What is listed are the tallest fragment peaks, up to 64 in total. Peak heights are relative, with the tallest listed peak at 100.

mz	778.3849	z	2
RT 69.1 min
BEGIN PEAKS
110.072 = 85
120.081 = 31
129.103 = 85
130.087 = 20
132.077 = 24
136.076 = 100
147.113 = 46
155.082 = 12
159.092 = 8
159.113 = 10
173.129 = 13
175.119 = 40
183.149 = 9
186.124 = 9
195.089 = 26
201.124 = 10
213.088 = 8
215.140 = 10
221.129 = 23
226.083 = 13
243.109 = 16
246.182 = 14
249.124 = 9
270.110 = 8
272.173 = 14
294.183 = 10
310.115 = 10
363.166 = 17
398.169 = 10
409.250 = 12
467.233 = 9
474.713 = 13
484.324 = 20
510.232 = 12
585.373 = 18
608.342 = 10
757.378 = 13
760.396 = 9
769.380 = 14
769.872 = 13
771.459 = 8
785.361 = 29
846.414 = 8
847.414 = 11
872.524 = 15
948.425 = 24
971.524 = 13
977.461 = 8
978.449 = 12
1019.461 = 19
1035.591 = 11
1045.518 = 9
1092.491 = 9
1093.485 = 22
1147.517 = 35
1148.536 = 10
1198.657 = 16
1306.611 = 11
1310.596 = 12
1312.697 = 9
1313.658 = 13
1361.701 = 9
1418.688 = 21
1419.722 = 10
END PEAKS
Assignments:
- y1 +K, 147.113
- y2 +V, 246.182
- y3 +Y, 409.250
- y5 +AQ, 608.342
- y8 +SLY, 971.524
- y11 +DQF, 1361.701
- y12 +G, 1418.688
- b2 +HG, 195.089
- b3 +D, 310.115
- b7, 785.361
- b8 +Y, 948.425
- b8^2+, 474.713
- b9 +A, 1019.461
- b9^2+, 510.232
- b10 +Q, 1147.517
- b11 +Y, 1310.596
- y1-18, 129.103
- y1-17, 130.087
- prec-18^2+, 769.380
- prec-17^2+, 769.872
- internal SL-28, 173.129
- internal SL, 201.124
- internal QFS, 363.166
- imm. H, 110.072
- imm. F, 120.081
- imm. Y, 136.076
ID: HGDQFSLYAQYVK
Chance of being right: 0.99
Modifications: none; Formula: C72H102N18O21; Calculated monoisotopic mass: 1554.7467 Da; Precursor mass error: +5.5 ppm; Bond coverage: 10 of 12; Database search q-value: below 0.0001; Protein: Rho guanine nucleotide exchange factor 40 (ARHGEF40, Q8TER5); Taxon: Homo sapiens; Measured neutral mass: 1554.755 Da

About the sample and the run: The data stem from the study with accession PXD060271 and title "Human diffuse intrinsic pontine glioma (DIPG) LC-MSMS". Species sampled: Homo sapiens. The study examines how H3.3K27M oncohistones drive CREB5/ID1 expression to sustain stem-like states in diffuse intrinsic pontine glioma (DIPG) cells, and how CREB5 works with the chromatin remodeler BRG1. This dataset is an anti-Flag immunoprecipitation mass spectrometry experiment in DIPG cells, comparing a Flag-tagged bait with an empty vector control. Protease: trypsin. Peptides were fragmented with HCD and the spectra were recorded on Q Exactive HF.